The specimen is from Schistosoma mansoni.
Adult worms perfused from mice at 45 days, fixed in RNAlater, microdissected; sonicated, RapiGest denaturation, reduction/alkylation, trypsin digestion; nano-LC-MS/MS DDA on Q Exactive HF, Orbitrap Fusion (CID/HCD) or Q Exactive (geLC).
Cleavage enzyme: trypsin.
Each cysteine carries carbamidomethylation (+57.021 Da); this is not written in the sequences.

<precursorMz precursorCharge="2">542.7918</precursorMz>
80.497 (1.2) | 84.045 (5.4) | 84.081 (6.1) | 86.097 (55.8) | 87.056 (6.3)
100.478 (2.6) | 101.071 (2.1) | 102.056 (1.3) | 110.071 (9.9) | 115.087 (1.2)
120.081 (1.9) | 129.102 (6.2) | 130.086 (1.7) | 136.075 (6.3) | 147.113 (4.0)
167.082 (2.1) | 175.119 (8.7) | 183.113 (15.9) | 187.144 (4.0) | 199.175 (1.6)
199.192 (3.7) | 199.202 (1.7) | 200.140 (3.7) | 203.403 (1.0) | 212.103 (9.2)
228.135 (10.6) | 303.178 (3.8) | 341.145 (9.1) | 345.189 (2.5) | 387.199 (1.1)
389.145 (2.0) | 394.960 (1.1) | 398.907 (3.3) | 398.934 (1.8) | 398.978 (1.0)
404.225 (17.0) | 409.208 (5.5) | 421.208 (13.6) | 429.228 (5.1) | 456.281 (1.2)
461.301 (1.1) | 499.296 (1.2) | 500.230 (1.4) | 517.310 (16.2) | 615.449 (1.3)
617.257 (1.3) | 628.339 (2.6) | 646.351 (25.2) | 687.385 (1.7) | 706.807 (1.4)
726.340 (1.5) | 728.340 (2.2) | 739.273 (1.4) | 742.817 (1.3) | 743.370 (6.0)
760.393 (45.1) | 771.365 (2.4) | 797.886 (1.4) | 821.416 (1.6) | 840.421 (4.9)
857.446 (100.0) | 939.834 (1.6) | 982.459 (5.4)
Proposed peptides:
  LNPNELTQR	0.99
Mods: none; Formula: C45H77N15O16; Mass error: +1.6 ppm; Cleavages seen: 7 of 8; Order taken from the database: L1-N2
Fragment matches: y_1 175.12 | y_2 303.18 | y_3 404.23 | y_4 517.31 | y_5 646.35 | y_6 760.39 | y_7 857.45 | y_7^2 429.23 | b_2 228.14 | y_3-NH3 387.20 | y_4-H2O 499.30 | y_5-H2O 628.34 | y_6-NH3 743.37 | y_7-NH3 840.42 | a_2 200.14 | internal NP 212.10 | internal PNE 341.15 | imm. E-H2O 84.05 | imm. L/I 86.10 | imm. N 87.06 | imm. Q 101.07 | imm. E 102.06